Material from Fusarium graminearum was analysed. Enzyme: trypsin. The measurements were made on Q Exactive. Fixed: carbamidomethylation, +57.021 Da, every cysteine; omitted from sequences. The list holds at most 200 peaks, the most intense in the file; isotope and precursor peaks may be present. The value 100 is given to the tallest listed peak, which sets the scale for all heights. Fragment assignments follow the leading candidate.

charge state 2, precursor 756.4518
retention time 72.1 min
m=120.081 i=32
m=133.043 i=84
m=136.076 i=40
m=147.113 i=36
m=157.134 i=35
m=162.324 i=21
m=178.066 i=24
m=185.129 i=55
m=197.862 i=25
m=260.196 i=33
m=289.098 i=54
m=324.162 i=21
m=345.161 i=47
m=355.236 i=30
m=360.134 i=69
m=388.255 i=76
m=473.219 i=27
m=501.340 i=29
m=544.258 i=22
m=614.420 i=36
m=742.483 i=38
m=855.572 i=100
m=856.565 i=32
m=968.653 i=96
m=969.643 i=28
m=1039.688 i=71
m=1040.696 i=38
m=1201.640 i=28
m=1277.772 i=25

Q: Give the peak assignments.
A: 133.043 -> Imm-C(cam) | 147.113 -> y1 | 157.134 -> a2 | 185.129 -> b2 | 260.196 -> y2 | 289.098 -> internal-CQ | 345.161 -> b3 | 355.236 -> internal-ILQ | 360.134 -> internal-ACQ | 388.255 -> y4 | 473.219 -> b4 | 501.340 -> y5 | 544.258 -> b5 | 614.420 -> y6 | 742.483 -> y7 | 855.572 -> y8 | 968.653 -> y9 | 1039.688 -> y10 | 1040.696 -> y10+i

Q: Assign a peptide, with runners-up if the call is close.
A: LACQAILQLIGALK, firm

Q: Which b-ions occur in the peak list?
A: b2, b3, b4 and b5.